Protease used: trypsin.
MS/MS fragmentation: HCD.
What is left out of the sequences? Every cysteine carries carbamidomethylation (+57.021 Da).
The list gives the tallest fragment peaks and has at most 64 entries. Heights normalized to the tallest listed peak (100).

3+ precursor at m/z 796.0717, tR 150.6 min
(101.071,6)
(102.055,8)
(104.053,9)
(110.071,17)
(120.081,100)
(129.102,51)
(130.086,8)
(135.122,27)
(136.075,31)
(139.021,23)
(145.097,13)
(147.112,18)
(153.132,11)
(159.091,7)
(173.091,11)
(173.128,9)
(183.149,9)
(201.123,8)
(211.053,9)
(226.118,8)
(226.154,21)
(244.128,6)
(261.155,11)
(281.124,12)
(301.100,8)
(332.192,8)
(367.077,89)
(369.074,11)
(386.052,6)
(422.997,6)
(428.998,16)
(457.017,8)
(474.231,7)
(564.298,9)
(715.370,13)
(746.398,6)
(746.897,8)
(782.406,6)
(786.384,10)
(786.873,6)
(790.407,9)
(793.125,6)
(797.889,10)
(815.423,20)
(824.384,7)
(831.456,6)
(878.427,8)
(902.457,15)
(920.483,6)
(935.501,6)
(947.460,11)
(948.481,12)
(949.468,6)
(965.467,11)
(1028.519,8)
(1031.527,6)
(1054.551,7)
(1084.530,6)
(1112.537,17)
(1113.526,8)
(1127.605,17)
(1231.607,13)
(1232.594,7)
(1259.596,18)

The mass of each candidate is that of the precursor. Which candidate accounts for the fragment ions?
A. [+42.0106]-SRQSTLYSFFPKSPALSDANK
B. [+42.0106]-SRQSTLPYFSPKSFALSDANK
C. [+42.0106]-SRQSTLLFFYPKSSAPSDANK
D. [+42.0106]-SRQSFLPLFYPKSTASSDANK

Best fit: A
Looking at matched b and y ions, we get 13 for A, 4 for B, 4 for C and 3 for D.

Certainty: 0.99
Marked peaks: 101.071 -> immonium Q, 102.055 -> a_1, 120.081 -> immonium F, 129.102 -> y_1-H2O, 130.086 -> y_1-NH3, 136.075 -> immonium Y, 147.112 -> y_1, 244.128 -> y_2-NH3, 261.155 -> y_2, 332.192 -> y_3, 474.231 -> b_8-H2O++, 564.298 -> y_11++, 715.370 -> b_6, 786.384 -> b_13++, 790.407 -> p-NH3+++, 815.423 -> y_8, 878.427 -> b_7, 902.457 -> y_9, 947.460 -> b_8-H2O, 965.467 -> b_8, 1112.537 -> b_9, 1127.605 -> y_11, 1231.607 -> a_10, 1259.596 -> b_10